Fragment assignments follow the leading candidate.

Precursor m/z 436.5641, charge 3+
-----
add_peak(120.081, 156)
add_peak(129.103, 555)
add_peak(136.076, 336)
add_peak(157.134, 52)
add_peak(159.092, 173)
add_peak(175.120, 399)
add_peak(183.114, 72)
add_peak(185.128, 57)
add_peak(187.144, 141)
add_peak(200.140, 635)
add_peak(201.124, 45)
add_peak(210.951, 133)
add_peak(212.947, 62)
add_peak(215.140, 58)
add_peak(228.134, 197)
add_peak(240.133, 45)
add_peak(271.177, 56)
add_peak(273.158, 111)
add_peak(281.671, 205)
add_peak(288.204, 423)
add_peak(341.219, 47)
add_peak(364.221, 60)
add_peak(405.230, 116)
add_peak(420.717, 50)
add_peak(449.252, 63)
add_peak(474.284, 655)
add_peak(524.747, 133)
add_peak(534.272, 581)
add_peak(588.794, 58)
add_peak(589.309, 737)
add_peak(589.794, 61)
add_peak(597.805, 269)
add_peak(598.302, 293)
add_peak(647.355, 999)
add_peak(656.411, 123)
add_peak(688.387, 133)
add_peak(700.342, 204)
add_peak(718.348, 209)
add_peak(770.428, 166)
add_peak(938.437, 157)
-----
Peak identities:
ion	m/z
y1 +R	175.120
y2 +L	288.204
y3 +W	474.284
y4 +D	589.309
y5 +E	718.348
y7 +GY	938.437
y9^2 +KQ	597.805
y2-NH3	271.177
y5-H2O	700.342
y8-H2O^2	524.747
y9-H2O^2	588.794
immonium Y	136.076
immonium W	159.092
y9^2 iso1	598.302
Matches:
* IKQGYEDWLR | firm, 99%
Modified residues: none
Elemental formula: C60H90N16O17
Calculated mass: 1306.6670 Da
Mass error: +2.7 ppm
Explained intensity: 45%
Bonds covered: 7 of 9
Neutral mass: 1306.670 Da
Order taken from the database: K2-Q3, G4-Y5

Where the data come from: Source species: Homo sapiens. Precursors were fragmented using HCD.